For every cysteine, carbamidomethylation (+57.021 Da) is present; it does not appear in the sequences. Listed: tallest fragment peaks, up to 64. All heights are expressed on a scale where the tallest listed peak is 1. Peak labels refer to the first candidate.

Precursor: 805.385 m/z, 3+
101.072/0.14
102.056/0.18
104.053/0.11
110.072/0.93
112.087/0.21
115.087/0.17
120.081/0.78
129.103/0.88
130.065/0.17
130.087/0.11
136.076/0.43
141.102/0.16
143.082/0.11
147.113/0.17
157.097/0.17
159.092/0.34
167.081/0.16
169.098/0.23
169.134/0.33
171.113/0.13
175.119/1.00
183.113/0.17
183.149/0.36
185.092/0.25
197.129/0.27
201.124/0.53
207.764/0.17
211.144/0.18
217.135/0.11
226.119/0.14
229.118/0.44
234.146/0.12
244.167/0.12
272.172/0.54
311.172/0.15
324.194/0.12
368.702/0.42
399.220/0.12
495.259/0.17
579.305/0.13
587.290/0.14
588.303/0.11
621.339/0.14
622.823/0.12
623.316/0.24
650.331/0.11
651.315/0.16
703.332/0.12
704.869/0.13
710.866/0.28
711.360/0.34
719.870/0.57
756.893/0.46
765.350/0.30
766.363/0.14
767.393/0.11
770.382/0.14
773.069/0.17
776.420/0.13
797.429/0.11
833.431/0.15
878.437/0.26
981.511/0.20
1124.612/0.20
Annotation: no ion series assigned
Peptide call: unidentified
Observed mass: 2413.133 Da

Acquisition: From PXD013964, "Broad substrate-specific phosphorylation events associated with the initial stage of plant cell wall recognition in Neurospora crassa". Sample source (organism): Neurospora crassa. Experimental condition: strain: FGSC 2489; genotype: wild type; medium: Vogel's salts, pre-grown on 2% sucrose; treatment: D-glucose; dose: 2 mM; time: 2 minute; extract: IMAC phosphopeptide enrichment. Data acquired on Q Exactive.